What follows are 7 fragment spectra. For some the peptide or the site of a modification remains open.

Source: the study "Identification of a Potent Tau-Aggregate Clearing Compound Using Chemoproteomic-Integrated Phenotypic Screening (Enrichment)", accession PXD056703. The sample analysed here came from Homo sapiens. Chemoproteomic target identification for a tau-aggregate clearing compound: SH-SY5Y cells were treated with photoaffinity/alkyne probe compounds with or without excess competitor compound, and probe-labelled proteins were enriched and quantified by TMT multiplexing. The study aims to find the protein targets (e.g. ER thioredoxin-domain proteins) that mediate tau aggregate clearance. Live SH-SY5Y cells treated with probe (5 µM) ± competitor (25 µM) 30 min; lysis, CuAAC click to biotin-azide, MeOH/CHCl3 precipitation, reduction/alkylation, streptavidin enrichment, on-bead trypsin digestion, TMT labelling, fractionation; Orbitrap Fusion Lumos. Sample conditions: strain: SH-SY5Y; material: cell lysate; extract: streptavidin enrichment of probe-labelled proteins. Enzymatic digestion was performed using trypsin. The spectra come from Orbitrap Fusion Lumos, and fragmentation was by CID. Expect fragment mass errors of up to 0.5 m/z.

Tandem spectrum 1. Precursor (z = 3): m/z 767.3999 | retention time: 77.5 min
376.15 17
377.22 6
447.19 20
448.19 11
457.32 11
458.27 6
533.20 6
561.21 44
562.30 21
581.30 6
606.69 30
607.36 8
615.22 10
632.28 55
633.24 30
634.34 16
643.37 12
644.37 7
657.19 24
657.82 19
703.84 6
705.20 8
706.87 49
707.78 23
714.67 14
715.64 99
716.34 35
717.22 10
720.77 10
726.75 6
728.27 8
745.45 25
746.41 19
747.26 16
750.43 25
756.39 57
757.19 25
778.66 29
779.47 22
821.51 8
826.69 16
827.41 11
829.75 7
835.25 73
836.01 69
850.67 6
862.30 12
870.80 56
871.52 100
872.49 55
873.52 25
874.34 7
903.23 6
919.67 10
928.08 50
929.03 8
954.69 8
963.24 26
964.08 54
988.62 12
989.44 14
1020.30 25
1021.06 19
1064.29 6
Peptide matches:
1. K(tmt)VWLDPNETNEIANANSR, 99%
PTMs: a TMT 6/10/11-plex tag on K1
Theoretical neutral mass: 2299.1760 Da
Matched intensity: 50%
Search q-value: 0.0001
Observed mass: 2299.178 Da
Labelled peaks:
376.15 17 y3+
377.22 6 y3+ 13C
447.19 20 y4+
448.19 11 none
457.32 11 b2+
458.27 6 none
533.20 6 none
561.21 44 y5+
562.30 21 y5+ 13C
581.30 6 none
606.69 30 none
607.36 8 none
615.22 10 y6-NH3+
632.28 55 y6+
633.24 30 y6+ 13C
634.34 16 none
643.37 12 b3+
644.37 7 none
657.19 24 none
657.82 19 y12-H2O++
703.84 6 none
705.20 8 none
706.87 49 none
707.78 23 none
714.67 14 none
715.64 99 y13++
716.34 35 none
717.22 10 none
720.77 10 none
726.75 6 none
728.27 8 none
745.45 25 y7+
746.41 19 none
747.26 16 none
750.43 25 none
756.39 57 b4+
757.19 25 none
778.66 29 b11++
779.47 22 none
821.51 8 none
826.69 16 none
827.41 11 none
829.75 7 none
835.25 73 b12++
836.01 69 none
850.67 6 none
862.30 12 none
870.80 56 b13++
871.52 100 b5+
872.49 55 b5+ 13C
873.52 25 none
874.34 7 none
903.23 6 none
919.67 10 none
928.08 50 none
929.03 8 none
954.69 8 none
963.24 26 none
964.08 54 none
988.62 12 none
989.44 14 none
1020.30 25 b16++
1021.06 19 none
1064.29 6 none

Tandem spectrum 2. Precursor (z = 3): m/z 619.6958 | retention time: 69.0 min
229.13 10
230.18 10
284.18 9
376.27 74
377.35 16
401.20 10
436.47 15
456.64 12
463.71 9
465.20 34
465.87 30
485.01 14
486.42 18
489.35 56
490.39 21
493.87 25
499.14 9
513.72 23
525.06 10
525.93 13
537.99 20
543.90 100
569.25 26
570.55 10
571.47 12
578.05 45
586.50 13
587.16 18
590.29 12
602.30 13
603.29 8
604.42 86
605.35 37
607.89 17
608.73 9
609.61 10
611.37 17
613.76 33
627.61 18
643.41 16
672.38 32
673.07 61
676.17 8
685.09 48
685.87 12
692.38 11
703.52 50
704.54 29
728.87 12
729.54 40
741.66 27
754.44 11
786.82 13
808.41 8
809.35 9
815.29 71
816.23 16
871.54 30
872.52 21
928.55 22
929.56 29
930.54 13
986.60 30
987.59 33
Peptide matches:
1. VEGDLK(tmt)GPEVDIK(tmt), 50%
2. VEGDLK(tmt)GPEVDLK(tmt), 50%
Observed mass: 1856.066 Da
Labelled peaks under the best match:
229.13 10 b2+
230.18 10 none
284.18 9 none
376.27 74 y1+
377.35 16 y1+ 13C
401.20 10 b4+
436.47 15 b6++
456.64 12 none
463.71 9 none
465.20 34 y6++ or b7++
465.87 30 none
485.01 14 none
486.42 18 none
489.35 56 y2+
490.39 21 y2+ 13C
493.87 25 y7++
499.14 9 none
513.72 23 none
525.06 10 none
525.93 13 none
537.99 20 none
543.90 100 y11+++
569.25 26 none
570.55 10 none
571.47 12 none
578.05 45 b9++
586.50 13 none
587.16 18 none
590.29 12 none
602.30 13 none
603.29 8 none
604.42 86 y3+
605.35 37 y3+ 13C
607.89 17 none
608.73 9 none
609.61 10 none
611.37 17 none
613.76 33 precursor-H2O+++
627.61 18 b10++
643.41 16 none
672.38 32 y8++
673.07 61 none
676.17 8 none
685.09 48 b11++
685.87 12 none
692.38 11 none
703.52 50 y4+
704.54 29 y4+ 13C
728.87 12 none
729.54 40 none
741.66 27 b12++
754.44 11 none
786.82 13 y10++
808.41 8 none
809.35 9 none
815.29 71 y11++
816.23 16 none
871.54 30 b6+
872.52 21 b6+ 13C
928.55 22 b7+
929.56 29 y6+
930.54 13 y6+ 13C
986.60 30 y7+
987.59 33 none

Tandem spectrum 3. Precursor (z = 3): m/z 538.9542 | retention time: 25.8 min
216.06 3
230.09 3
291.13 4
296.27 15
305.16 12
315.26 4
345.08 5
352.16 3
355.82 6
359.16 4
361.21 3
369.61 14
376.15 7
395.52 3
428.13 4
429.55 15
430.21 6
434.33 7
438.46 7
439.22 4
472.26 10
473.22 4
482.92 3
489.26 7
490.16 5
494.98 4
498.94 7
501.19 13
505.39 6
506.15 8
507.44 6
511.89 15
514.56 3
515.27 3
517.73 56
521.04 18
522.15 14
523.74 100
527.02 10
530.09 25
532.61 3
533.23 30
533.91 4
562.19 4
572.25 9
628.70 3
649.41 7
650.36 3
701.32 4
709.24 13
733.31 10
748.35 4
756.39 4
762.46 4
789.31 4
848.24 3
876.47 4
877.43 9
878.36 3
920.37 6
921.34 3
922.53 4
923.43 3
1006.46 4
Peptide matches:
1. K(tmt)NHEEEM(ox)LALR, 70%
2. (tmt)-KNHEEEM(ox)LALR, 5%
3. another sequence or form, 25%
Observed mass: 1613.841 Da
Labelled peaks under the best match:
216.06 3 none
230.09 3 none
291.13 4 none
296.27 15 none
305.16 12 b3++
315.26 4 none
345.08 5 none
352.16 3 none
355.82 6 none
359.16 4 y3+
361.21 3 none
369.61 14 b4++
376.15 7 none
395.52 3 none
428.13 4 none
429.55 15 none
430.21 6 none
434.33 7 b5++
438.46 7 none
439.22 4 none
472.26 10 y4+ or b2+
473.22 4 none
482.92 3 none
489.26 7 none
490.16 5 none
494.98 4 none
498.94 7 b6++
501.19 13 none
505.39 6 none
506.15 8 none
507.44 6 none
511.89 15 none
514.56 3 none
515.27 3 none
517.73 56 none
521.04 18 none
522.15 14 none
523.74 100 none
527.02 10 none
530.09 25 none
532.61 3 none
533.23 30 precursor-H2O+++
533.91 4 none
562.19 4 none
572.25 9 y9++ or b7++
628.70 3 none
649.41 7 none
650.36 3 none
701.32 4 none
709.24 13 none
733.31 10 none
748.35 4 y6+
756.39 4 none
762.46 4 none
789.31 4 none
848.24 3 none
876.47 4 none
877.43 9 y7+
878.36 3 y7+ 13C
920.37 6 none
921.34 3 none
922.53 4 none
923.43 3 none
1006.46 4 y8+

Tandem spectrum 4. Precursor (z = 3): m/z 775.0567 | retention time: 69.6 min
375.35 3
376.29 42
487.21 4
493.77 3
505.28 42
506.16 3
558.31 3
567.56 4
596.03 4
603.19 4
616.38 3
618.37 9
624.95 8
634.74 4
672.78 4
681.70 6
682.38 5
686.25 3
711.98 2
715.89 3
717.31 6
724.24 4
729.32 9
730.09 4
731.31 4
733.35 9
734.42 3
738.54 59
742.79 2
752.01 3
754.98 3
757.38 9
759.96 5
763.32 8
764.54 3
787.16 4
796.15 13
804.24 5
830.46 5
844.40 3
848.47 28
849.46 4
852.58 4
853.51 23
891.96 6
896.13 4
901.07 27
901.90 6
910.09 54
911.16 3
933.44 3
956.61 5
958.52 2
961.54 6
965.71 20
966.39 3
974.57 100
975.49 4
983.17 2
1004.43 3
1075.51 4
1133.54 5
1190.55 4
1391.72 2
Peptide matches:
1. K(tmt)ETESEAEDNLDDLEK(tmt), 85%
2. (tmt)-KETESEAEDNLDDLEK(tmt), 15%
PTMs: a TMT 6/10/11-plex tag on K1 and a TMT 6/10/11-plex tag on K16
Theoretical neutral mass: 2322.1480 Da
Matched intensity: 76%
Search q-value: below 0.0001
Observed mass: 2322.148 Da
Labelled peaks under the best match:
375.35 3 none
376.29 42 y1+
487.21 4 none
493.77 3 none
505.28 42 y2+
506.16 3 y2+ 13C
558.31 3 none
567.56 4 none
596.03 4 none
603.19 4 none
616.38 3 none
618.37 9 y3+
624.95 8 b9++
634.74 4 none
672.78 4 none
681.70 6 none
682.38 5 none
686.25 3 none
711.98 2 none
715.89 3 none
717.31 6 b4+
724.24 4 none
729.32 9 b11-H2O++
730.09 4 none
731.31 4 none
733.35 9 y4+
734.42 3 y4+ 13C
738.54 59 b11++
742.79 2 none
752.01 3 none
754.98 3 none
757.38 9 none
759.96 5 none
763.32 8 none
764.54 3 none
787.16 4 none
796.15 13 b12++
804.24 5 none
830.46 5 y5-H2O+
844.40 3 none
848.47 28 y5+
849.46 4 y5+ 13C
852.58 4 none
853.51 23 b13++
891.96 6 none
896.13 4 none
901.07 27 b14-H2O++
901.90 6 none
910.09 54 b14++
911.16 3 none
933.44 3 b6+
956.61 5 none
958.52 2 none
961.54 6 y6+
965.71 20 b15-H2O++ or b15-NH3++
966.39 3 none
974.57 100 b15++
975.49 4 none
983.17 2 none
1004.43 3 b7+
1075.51 4 y7+
1133.54 5 b8+
1190.55 4 y8+
1391.72 2 none

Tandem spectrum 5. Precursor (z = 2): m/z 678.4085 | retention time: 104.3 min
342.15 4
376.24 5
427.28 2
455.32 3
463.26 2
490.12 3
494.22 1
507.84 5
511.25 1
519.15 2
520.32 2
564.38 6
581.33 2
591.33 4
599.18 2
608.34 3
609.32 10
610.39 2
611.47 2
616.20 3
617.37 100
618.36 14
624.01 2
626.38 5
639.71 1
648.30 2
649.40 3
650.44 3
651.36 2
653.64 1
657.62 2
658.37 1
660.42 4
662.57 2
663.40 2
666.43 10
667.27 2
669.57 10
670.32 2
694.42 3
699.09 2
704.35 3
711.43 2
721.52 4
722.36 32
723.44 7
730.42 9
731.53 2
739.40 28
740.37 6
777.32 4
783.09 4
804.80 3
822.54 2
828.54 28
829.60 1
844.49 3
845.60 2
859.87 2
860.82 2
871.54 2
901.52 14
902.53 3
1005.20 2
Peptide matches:
1. LDLLGNLPGSK(tmt), 99%
PTMs: a TMT 6/10/11-plex tag on K11
Theoretical neutral mass: 1354.8023 Da
Matched intensity: 70%
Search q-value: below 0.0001
Observed mass: 1354.802 Da
Labelled peaks:
342.15 4 b3+
376.24 5 y1+
427.28 2 a4+
455.32 3 b4+
463.26 2 none
490.12 3 none
494.22 1 none
507.84 5 y8++
511.25 1 none
519.15 2 none
520.32 2 y3+
564.38 6 y9++
581.33 2 none
591.33 4 none
599.18 2 none
608.34 3 b6-H2O+
609.32 10 b6-NH3+
610.39 2 b6-NH3+ 13C
611.47 2 none
616.20 3 none
617.37 100 y4+
618.36 14 y4+ 13C
624.01 2 none
626.38 5 b6+
639.71 1 none
648.30 2 none
649.40 3 none
650.44 3 none
651.36 2 none
653.64 1 none
657.62 2 none
658.37 1 none
660.42 4 none
662.57 2 none
663.40 2 none
666.43 10 none
667.27 2 none
669.57 10 precursor-H2O++
670.32 2 none
694.42 3 none
699.09 2 none
704.35 3 none
711.43 2 none
721.52 4 b7-H2O+
722.36 32 b7-NH3+
723.44 7 b7-NH3+ 13C
730.42 9 y5+
731.53 2 y5+ 13C
739.40 28 b7+
740.37 6 b7+ 13C
777.32 4 none
783.09 4 none
804.80 3 none
822.54 2 none
828.54 28 none
829.60 1 none
844.49 3 y6+
845.60 2 y6+ 13C
859.87 2 none
860.82 2 none
871.54 2 none
901.52 14 y7+
902.53 3 y7+ 13C
1005.20 2 none

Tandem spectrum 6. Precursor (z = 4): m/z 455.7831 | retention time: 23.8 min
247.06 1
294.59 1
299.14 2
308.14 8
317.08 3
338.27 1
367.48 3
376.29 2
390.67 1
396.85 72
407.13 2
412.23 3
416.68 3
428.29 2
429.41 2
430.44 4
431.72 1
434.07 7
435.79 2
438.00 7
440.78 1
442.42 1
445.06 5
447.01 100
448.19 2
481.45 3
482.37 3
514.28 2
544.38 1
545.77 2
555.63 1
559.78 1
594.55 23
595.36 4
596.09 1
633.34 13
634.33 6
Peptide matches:
1. K(tmt)SSTPEEVK(tmt)K(tmt), 70%
2. (tmt)-KSSTPEEVK(tmt)K(tmt), 25%
Observed mass: 1819.103 Da
Labelled peaks under the best match:
247.06 1 none
294.59 1 none
299.14 2 none
308.14 8 none
317.08 3 none
338.27 1 none
367.48 3 none
376.29 2 none
390.67 1 none
396.85 72 y6+++
407.13 2 none
412.23 3 none
416.68 3 none
428.29 2 none
429.41 2 none
430.44 4 none
431.72 1 none
434.07 7 none
435.79 2 none
438.00 7 none
440.78 1 none
442.42 1 none
445.06 5 none
447.01 100 none
448.19 2 none
481.45 3 y4++
482.37 3 none
514.28 2 none
544.38 1 none
545.77 2 y5++
555.63 1 none
559.78 1 none
594.55 23 y6++
595.36 4 none
596.09 1 none
633.34 13 b4+
634.33 6 b4+ 13C

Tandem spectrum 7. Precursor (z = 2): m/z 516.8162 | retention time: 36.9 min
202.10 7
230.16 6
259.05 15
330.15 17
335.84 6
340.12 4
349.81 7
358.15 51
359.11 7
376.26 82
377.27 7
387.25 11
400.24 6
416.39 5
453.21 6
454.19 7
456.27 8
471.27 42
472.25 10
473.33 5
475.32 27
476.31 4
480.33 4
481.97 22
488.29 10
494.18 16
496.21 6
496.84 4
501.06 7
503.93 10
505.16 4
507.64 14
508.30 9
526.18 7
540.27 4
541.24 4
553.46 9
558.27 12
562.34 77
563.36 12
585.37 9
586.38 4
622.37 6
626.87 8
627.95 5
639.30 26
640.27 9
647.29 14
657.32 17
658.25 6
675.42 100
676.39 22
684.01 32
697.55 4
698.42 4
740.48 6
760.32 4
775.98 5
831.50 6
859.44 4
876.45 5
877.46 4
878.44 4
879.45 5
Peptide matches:
1. NSGVISVK(tmt), 99%
PTMs: a TMT 6/10/11-plex tag on K8
Theoretical neutral mass: 1031.6178 Da
Matched intensity: 67%
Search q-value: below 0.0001
Observed mass: 1031.618 Da
Labelled peaks:
202.10 7 b2+
230.16 6 none
259.05 15 b3+
330.15 17 a4+
335.84 6 none
340.12 4 b4-H2O+
349.81 7 none
358.15 51 b4+
359.11 7 b4+ 13C
376.26 82 y1+
377.27 7 y1+ 13C
387.25 11 none
400.24 6 none
416.39 5 none
453.21 6 b5-H2O+
454.19 7 b5-NH3+
456.27 8 none
471.27 42 b5+
472.25 10 b5+ 13C
473.33 5 none
475.32 27 y2+
476.31 4 y2+ 13C
480.33 4 none
481.97 22 none
488.29 10 none
494.18 16 none
496.21 6 none
496.84 4 none
501.06 7 none
503.93 10 none
505.16 4 none
507.64 14 precursor-H2O++
508.30 9 none
526.18 7 none
540.27 4 b6-H2O+
541.24 4 b6-NH3+
553.46 9 none
558.27 12 b6+
562.34 77 y3+
563.36 12 y3+ 13C
585.37 9 none
586.38 4 none
622.37 6 none
626.87 8 none
627.95 5 none
639.30 26 b7-H2O+
640.27 9 none
647.29 14 none
657.32 17 b7+
658.25 6 b7+ 13C
675.42 100 y4+
676.39 22 y4+ 13C
684.01 32 none
697.55 4 none
698.42 4 none
740.48 6 none
760.32 4 none
775.98 5 none
831.50 6 y6+
859.44 4 none
876.45 5 none
877.46 4 none
878.44 4 none
879.45 5 none